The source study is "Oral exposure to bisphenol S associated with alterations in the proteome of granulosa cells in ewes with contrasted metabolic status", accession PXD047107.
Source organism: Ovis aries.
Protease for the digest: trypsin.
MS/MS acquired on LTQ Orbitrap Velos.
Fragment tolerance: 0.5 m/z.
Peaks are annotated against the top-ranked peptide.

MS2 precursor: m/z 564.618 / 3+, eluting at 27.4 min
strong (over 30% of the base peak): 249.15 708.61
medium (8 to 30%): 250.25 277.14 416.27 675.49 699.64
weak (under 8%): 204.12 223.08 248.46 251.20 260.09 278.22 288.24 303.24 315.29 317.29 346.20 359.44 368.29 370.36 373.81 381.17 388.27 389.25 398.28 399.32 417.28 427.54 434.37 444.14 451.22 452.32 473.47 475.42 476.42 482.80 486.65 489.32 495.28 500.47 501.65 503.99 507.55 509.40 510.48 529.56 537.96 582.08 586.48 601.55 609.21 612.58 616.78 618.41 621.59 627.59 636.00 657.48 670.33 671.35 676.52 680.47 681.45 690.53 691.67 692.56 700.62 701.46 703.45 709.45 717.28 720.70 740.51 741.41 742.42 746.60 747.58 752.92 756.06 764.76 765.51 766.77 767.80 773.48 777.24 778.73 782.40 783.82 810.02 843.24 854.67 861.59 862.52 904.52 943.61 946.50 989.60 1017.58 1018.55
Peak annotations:
388.27 y3+
475.42 y4+
675.49 y6+
746.60 y7+
861.59 y8+
495.28 y9++
621.59 y11++
708.61 y12++
277.14 b2+
451.22 b3+
703.45 b5+
416.27 b6++
946.50 b7+
1017.58 b8+
509.40 b8++
699.64 y12-H2O++
249.15 a2+
476.42 y4+ iso1
676.52 y6+ iso1
747.58 y7+ iso1
862.52 y8+ iso1
1018.55 b8+ iso1
First choice: YIC(pam)DHQDALSSKLK (high)
Modified residues: propionamide on C3
Molecular formula: C73H118N20O24S
Monoisotopic mass: 1690.8349 Da
Matched intensity: 62%
Cleavages seen: 8 of 13
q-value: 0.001
Neutral mass: 1690.832 Da